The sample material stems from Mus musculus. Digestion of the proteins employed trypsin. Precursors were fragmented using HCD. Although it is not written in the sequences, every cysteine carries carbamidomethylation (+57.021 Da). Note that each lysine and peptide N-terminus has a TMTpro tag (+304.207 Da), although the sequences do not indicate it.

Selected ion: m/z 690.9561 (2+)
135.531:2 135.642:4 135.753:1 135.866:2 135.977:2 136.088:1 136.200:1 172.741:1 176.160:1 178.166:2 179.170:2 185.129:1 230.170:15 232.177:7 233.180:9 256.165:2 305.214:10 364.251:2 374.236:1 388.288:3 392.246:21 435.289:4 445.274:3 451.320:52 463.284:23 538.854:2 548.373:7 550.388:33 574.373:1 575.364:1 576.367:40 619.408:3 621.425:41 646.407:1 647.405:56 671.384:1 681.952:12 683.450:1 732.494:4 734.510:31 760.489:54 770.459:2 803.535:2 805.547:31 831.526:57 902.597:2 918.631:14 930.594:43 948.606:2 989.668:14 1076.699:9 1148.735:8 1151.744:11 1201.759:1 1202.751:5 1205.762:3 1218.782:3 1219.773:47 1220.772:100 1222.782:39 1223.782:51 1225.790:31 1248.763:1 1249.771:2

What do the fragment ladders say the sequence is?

Precursor m/z = 690.9561, charge = 2+, neutral mass = 1379.898 Da.

y series (read from the C-terminus; start 19.018, water plus a proton):
y1 451.320: +432.302 = K(+304.21)
y2 550.388: +99.068 = V
y3 621.425: +71.037 = A
y4 734.510: +113.085 = L/I
y5 805.547: +71.037 = A
y6 918.631: +113.084 = L/I
y7 989.668: +71.037 = A
End of the y ladder to MH+: 391.24 = S with the terminal +304.21

The b series is read from the N-terminus and starts from a proton (1.007):
b1 392.246: +391.239 = S with the terminal +304.21
b2 463.284: +71.038 = A
b3 576.367: +113.083 = L/I
b4 647.405: +71.038 = A
b5 760.489: +113.084 = L/I
b6 831.526: +71.037 = A
b7 930.594: +99.068 = V
From the last b ion to the whole peptide (MH+, less water): 432.30 = K(+304.21)

The peptide assignment is SALALAVK, for which the calculated mass is 1379.900 Da. Note that the steps do not separate L from I.

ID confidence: confident, 99%
Fragment ions: {"y1": 451.320, "y2": 550.388, "y3": 621.425, "y4": 734.510, "y5": 805.547, "y6": 918.631, "y7": 989.668, "b1": 392.246, "b2": 463.284, "b3": 576.367, "b4": 647.405, "b5": 760.489, "b6": 831.526, "b7": 930.594, "b2-H2O": 445.274, "a1": 364.251, "a2": 435.289, "a3": 548.373, "a4": 619.408, "a5": 732.494, "a6": 803.535, "a7": 902.597, "parent-H2O^2": 681.952, "internal AL": 185.129, "internal ALA": 256.165, "whole tag": 305.214}